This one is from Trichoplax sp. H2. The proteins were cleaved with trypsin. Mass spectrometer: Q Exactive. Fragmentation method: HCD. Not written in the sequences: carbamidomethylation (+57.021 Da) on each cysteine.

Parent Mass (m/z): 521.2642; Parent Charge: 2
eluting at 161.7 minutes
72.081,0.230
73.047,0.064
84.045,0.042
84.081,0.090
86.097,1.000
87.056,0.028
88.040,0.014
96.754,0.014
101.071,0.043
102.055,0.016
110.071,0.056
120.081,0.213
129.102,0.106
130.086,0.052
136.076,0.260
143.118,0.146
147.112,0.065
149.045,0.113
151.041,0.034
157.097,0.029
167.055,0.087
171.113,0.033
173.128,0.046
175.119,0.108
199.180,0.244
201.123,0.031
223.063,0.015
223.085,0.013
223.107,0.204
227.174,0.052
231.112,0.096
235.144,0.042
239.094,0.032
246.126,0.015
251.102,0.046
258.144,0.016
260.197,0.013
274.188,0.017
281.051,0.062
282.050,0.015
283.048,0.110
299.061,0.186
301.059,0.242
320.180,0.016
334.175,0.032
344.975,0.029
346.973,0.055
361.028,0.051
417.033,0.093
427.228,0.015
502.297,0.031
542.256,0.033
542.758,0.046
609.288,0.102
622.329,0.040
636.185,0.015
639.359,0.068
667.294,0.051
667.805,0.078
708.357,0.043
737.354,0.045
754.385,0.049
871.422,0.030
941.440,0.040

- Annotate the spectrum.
  147.112 -> y1, 609.288 -> y5, 708.357 -> y6, 871.422 -> y7, 171.113 -> b2, 334.175 -> b3, 129.102 -> y1-H2O, 130.086 -> y1-NH3, 258.144 -> y2-H2O, 143.118 -> a2, 72.081 -> immonium V, 84.045 -> immonium E-H2O, 84.081 -> immonium K-NH3, 86.097 -> immonium L/I, 102.055 -> immonium E, 120.081 -> immonium F, 136.076 -> immonium Y

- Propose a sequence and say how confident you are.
  GLYVFGEEK
Certainty: highly likely, 95%

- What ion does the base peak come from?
  The peak at m/z 86.097 comes from immonium L/I, that is, the immonium ion of leucine or isoleucine.

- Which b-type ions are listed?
  b2 and b3.